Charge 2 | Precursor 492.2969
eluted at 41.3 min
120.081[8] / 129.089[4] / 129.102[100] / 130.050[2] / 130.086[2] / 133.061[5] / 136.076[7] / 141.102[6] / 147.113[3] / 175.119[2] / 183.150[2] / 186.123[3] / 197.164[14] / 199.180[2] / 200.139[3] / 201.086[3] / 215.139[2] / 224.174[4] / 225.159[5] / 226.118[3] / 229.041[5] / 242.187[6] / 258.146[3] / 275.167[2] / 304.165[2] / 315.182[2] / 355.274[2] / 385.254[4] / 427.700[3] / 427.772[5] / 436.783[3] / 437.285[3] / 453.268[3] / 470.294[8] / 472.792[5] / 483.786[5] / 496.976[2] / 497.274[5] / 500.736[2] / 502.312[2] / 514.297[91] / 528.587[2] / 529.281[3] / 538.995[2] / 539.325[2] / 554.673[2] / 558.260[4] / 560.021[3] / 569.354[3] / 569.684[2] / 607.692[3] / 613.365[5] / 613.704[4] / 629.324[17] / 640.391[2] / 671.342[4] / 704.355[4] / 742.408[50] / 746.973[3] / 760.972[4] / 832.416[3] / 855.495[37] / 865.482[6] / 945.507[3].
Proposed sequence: KLLDPIRE
Certainty: 99%
Calculated mass: 982.5811 Da
Precursor error: -1.9 ppm
Explained intensity: 46%
Protein: Tyrosine--tRNA ligase, cytoplasmic (YARS1, P54577)
Location: 319-326
Taxon: Homo sapiens
Neutral mass: 982.579 Da
Residues the ladder does not order: P5-I6, R7-E8
Matched peaks: y1-H2O 130.050 | b2-H2O 224.174 | b2-NH3 225.159 | b2 242.187 | y2 304.165 | b3 355.274 | b4-NH3 453.268 | b4 470.294 | p-NH3++ 483.786 | y4-NH3 497.274 | y4 514.297 | y5 629.324 | y6 742.408 | y7 855.495

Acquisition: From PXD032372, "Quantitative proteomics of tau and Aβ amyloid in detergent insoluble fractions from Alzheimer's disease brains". Source species: Homo sapiens. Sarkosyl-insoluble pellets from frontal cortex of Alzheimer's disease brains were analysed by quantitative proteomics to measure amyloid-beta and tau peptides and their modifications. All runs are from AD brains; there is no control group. Proteolysis: Lys-N. MS/MS on Orbitrap Eclipse, fragmentation by HCD.